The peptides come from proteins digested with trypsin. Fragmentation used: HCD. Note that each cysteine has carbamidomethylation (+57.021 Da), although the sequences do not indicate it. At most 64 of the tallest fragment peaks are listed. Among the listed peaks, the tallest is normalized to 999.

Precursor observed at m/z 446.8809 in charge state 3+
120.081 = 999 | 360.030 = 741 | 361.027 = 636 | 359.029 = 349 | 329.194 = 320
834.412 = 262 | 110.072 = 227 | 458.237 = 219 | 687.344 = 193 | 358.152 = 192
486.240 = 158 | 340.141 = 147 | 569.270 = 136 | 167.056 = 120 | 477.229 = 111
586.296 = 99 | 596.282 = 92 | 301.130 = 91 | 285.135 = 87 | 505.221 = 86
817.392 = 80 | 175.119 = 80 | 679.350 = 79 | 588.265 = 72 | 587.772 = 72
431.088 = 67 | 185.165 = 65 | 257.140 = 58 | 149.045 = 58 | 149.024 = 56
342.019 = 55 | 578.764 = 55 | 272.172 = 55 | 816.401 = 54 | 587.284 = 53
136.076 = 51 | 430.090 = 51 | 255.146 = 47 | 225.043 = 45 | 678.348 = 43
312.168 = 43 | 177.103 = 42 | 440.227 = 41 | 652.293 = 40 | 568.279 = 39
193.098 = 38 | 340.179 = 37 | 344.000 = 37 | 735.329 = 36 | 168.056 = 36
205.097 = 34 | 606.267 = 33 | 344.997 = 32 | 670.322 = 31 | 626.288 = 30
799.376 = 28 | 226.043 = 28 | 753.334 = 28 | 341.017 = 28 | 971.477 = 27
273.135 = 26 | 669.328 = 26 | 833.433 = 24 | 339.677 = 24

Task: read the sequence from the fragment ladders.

A precursor at m/z 446.8809 with charge 3+ means a neutral mass of 1337.621 Da.

y ladder, read from the C-terminal end, beginning with water plus a proton (19.018):
y1 175.119: +156.101 = R
y2 272.172: +97.053 = P
y3 329.194: +57.022 = G
y4 458.237: +129.043 = maybe E
y5 586.296: +128.059 = Q
y6 687.344: +101.048 = T
y7 834.412: +147.068 = F
y8 971.477: +137.065 = H
Intact peptide (MH+) less the final y ion: 367.15 = an unassigned stretch

b series (read from the N-terminus; start 1.007, a proton):
b2 205.097: +204.090 = a gap, perhaps F + G
b4 505.221: +300.124 = a gap, perhaps H + Y, or N + W
b5 652.293: +147.072 = F
b6 753.334: +101.041 = T

Given the precursor mass, the b ion at 205.097 and the y ion at 971.477 break bonds that are 163.06 apart: Y

Reading, N- to C-terminus: [204.090 Da]YHFTQ[129.043 Da]GPR (unresolved stretches are given as masses).

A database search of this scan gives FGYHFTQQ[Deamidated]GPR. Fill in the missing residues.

204.090 Da is FG, whose residues add up to 204.090.
129.043 Da is Q[Deamidated], whose residues add up to 129.043.
Total: 1337.615 Da calculated, 1337.621 Da from the precursor.

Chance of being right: 99%
Fragment ions:
110.07 imm. H
120.08 imm. F
136.08 imm. Y
175.12 y1
177.10 a2
205.10 b2
255.15 y2-NH3
272.17 y2
273.14 internal-YH-CO
285.14 y5-NH3^2
301.13 internal-YH
312.17 y3-NH3
329.19 y3
358.15 internal-GYH
440.23 y4-H2O
458.24 y4
477.23 y8-H2O^2
486.24 y8^2
505.22 b4
569.27 y5-NH3
586.30 y5
587.77 y10-NH3^2
596.28 y10^2
652.29 b5
669.33 y6-H2O
670.32 y6-NH3
687.34 y6
735.33 b6-H2O
753.33 b6
816.40 y7-H2O
817.39 y7-NH3
834.41 y7
971.48 y8